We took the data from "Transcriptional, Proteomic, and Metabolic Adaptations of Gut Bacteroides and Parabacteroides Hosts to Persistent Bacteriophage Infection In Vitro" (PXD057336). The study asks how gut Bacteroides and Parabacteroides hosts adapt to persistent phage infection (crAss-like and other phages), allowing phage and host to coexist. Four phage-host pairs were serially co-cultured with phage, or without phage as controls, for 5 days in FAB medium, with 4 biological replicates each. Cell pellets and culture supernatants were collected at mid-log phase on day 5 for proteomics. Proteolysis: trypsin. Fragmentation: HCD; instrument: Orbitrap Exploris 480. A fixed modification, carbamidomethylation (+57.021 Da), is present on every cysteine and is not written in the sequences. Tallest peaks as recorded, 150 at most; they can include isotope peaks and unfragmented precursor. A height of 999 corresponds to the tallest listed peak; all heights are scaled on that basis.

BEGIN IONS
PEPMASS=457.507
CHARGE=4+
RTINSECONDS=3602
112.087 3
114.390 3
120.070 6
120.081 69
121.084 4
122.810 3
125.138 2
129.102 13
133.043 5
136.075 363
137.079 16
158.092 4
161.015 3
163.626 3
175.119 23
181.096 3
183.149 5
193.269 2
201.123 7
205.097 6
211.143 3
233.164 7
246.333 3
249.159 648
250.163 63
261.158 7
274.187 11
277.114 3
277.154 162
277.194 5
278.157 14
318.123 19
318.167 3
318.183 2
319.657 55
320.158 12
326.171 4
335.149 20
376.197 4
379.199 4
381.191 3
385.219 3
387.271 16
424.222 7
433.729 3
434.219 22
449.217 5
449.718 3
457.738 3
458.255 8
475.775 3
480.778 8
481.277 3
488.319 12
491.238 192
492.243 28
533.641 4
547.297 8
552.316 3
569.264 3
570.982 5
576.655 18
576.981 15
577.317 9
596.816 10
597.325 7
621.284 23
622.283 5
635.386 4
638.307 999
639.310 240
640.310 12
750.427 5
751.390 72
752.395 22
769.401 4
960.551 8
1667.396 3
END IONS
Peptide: VERPGEAKPLDFTIVR, 0.90
Formula: C82H135N23O24 | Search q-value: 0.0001 | Order not fixed by the main ion series: P4-K8, P9-D11
Peak labels: 120.081 [Imm-F]; 175.119 [y1]; 576.655 [y15+++]; 387.271 [y3]; 488.319 [y4]; 274.187 [y2]; 596.816 [b11++]; 960.551 [y8]; 480.778 [y8++]; 201.123 [a2]; 635.386 [y5]; 533.641 [y14+++]; 121.084 [Imm-F M+1]; 158.092 [y1-NH3]; 112.087 [Imm-R-NH3]; 385.219 [b3]; 481.277 [y8++ M+1]